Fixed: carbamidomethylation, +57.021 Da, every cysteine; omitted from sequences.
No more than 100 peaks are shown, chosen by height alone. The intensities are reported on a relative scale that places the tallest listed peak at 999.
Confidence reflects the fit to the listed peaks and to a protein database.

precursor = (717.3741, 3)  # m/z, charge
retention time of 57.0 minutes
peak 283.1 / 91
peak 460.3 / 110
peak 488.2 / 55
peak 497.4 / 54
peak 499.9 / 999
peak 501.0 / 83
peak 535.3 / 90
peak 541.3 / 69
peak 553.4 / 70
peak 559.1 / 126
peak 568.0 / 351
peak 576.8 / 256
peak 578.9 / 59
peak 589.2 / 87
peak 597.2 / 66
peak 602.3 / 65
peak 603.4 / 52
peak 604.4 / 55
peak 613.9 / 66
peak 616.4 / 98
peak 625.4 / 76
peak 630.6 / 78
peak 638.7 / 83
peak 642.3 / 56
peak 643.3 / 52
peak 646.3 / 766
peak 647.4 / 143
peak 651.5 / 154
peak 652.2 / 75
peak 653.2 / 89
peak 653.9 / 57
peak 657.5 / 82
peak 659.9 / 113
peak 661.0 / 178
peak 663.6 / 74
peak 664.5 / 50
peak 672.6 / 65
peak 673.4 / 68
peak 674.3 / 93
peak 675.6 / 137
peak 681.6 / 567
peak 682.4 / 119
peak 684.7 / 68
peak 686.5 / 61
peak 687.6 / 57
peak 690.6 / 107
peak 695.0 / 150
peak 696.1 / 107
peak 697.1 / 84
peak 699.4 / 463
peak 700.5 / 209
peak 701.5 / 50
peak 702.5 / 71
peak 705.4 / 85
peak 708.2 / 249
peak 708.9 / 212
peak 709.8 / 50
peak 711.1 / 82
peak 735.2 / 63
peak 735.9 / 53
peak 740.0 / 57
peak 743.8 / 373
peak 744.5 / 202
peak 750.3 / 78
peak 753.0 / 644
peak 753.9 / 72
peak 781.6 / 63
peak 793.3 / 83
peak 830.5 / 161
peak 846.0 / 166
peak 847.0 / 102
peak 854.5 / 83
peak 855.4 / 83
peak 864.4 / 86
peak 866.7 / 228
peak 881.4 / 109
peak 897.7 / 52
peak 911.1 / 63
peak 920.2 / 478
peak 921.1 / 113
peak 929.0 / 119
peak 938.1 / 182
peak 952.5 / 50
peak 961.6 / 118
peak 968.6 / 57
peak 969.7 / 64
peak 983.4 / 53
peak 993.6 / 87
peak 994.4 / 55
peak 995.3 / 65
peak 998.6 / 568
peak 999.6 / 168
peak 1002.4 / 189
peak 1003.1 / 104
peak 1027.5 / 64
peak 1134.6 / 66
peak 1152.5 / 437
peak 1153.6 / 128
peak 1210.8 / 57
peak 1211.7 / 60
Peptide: LDGATLHTNASAPALAGEALEK - very high, 99%
Modified residues: none
Elemental formula: C92H152N26O33
Monoisotopic mass: 2149.1015 Da
Precursor error: -0.5 ppm
Explained intensity: 53%
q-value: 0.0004
Neutral mass: 2149.100 Da
Peptide ends: one end was not made by the enzyme
Order taken from the database: L1-D2, G3-A10, L15-A16
Annotation:
mz,ion
460.3,y4
589.2,y5
646.3,y6
830.5,y8
998.6,y10
499.9,y10(2+)
535.3,y11(2+)
578.9,y12(2+)
961.6,y20(2+)
994.4,b10
541.3,b11(2+)
1152.5,b12
576.8,b12(2+)
625.4,b13(2+)
661.0,b14(2+)
753.0,b16(2+)
846.0,b18(2+)
881.4,b19(2+)
938.1,b20(2+)
1002.4,b21(2+)
699.4,y7-18
1134.6,b12-18
568.0,b12-18(2+)
743.8,b16-18(2+)
929.0,b20-18(2+)
993.6,b21-18(2+)
616.4,b13-18(2+) or y19-18(3+)
647.4,y6+i
700.5,y7-18+i
999.6,y10+i
1153.6,b12+i

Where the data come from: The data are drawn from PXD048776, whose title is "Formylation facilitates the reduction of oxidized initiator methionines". Origin (species): Escherichia coli. Experimental condition: method: C18 nanoLC, Orbitrap Fusion Lumos, positive mode, DDA CID. Enzyme: trypsin. MS2 fragmentation method: CID. Low-resolution MS/MS; allow 0.5 m/z on fragment masses.